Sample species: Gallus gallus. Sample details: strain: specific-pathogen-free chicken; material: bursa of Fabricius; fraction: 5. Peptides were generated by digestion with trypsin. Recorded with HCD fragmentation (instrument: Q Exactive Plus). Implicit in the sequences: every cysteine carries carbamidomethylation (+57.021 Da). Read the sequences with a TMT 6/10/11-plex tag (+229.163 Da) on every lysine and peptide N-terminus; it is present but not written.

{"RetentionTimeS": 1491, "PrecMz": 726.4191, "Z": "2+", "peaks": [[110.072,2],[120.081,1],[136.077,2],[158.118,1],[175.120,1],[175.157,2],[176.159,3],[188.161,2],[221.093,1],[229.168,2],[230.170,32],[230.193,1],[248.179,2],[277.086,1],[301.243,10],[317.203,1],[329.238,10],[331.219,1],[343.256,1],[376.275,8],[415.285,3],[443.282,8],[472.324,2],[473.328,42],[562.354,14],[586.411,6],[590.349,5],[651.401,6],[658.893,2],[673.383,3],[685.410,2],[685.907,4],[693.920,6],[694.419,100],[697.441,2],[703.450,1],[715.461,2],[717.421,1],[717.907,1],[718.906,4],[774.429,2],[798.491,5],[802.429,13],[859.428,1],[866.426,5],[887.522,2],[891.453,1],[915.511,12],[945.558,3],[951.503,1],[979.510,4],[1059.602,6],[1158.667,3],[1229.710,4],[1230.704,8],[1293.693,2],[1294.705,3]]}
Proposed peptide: VNFM[+15.9949]EIPK (confidence 99%)
Calculated monoisotopic mass: 1450.8260 Da
Precursor error: -1.6 ppm
Intensity explained: 78%
Backbone bonds with an ion: 6 of 7
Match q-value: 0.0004
Protein: Ovostatin (OVSTL, A0A8V0ZTX8)
Position in protein: 1300-1307
Protein's organism: Gallus gallus
Observed mass: 1450.824 Da
Ion assignments:
m/z 694.419: precursor-64^2
m/z 473.328: y2
m/z 230.170: tag ion
m/z 562.354: a3
m/z 802.429: b5-64
m/z 915.511: b6-64
m/z 301.243: a1
m/z 329.238: b1
m/z 376.275: y1
m/z 443.282: b2
m/z 1059.602: y7-64
m/z 586.411: y3
m/z 866.426: b5
m/z 590.349: b3
m/z 798.491: y5-64
m/z 979.510: b6
m/z 673.383: b4-64
m/z 945.558: y6-64
m/z 415.285: a2
m/z 697.441: y4-18
m/z 717.907: precursor-17^2
m/z 120.081: F immonium